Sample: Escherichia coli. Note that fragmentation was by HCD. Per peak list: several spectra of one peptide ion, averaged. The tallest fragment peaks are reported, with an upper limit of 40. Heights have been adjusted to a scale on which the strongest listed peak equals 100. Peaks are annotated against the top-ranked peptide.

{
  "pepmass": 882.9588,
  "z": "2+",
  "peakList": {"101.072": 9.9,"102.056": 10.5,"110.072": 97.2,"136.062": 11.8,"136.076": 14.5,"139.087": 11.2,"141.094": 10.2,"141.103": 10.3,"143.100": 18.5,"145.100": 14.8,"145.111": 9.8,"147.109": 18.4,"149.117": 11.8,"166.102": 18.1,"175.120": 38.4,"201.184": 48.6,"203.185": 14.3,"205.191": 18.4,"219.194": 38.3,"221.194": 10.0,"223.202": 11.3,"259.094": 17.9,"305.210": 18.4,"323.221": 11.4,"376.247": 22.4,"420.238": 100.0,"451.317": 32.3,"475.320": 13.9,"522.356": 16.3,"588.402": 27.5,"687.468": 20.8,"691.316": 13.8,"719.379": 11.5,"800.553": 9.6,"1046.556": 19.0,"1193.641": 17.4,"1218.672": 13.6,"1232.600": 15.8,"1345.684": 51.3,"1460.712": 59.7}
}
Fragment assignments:
420.238	b1
1345.684	y12
175.120	y1
1046.556	y9
305.210	tag ion
1232.600	y11
691.316	y6
719.379	b4
102.056	imm E
Best hit: [iTRAQ8plex]-N[Deamidated]IGEILELAGC[Carbamidomethyl]DR (0.90)
Theoretical neutral mass: 1763.9031 Da
Intensity explained: 30%
From protein: Transaldolase B (talB, P0A870)
Location: 229-241
Protein's organism: Escherichia coli
Residues the ladder does not order: G3-E4, I5-E7, L8-D12